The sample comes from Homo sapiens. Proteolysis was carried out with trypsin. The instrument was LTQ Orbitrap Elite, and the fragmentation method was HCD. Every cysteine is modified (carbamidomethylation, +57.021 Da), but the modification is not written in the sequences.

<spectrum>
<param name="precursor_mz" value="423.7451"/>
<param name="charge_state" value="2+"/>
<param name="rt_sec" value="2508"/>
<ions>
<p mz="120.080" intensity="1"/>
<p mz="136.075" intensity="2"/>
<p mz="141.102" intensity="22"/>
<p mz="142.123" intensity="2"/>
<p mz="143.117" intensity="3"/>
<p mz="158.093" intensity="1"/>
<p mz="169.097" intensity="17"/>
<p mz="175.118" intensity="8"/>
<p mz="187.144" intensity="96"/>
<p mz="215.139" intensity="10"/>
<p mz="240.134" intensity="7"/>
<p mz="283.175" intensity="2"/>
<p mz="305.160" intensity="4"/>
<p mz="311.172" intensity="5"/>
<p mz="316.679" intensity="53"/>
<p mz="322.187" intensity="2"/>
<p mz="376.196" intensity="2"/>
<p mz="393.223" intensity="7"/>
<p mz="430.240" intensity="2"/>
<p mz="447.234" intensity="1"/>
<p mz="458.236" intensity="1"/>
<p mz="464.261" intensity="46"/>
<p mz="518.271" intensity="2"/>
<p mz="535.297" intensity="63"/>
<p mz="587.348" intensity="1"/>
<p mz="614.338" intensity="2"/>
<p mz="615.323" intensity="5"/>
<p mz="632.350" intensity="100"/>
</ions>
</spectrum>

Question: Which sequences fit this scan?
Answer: TLPAAAFR (prob. 0.99)

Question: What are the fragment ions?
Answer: imm(F) (120.080), internal PA-CO (141.102), y1-NH3 (158.093), internal PA (169.097), y1 (175.118), a2 (187.144), b2 (215.139), internal PAA (240.134), y2-NH3 (305.160), internal PAAA (311.172), y6^2 (316.679), y2 (322.187), y3-NH3 (376.196), y3 (393.223), y4-NH3 (447.234), internal PAAAF (458.236), y4 (464.261), y5-NH3 (518.271), y5 (535.297), y6-NH3 (615.323), y6 (632.350)

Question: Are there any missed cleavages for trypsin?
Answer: No missed sites.

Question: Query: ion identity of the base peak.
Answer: The ion at m/z 632.350 is y6, corresponding to the last 6 residues (PAAAFR), charge 1+.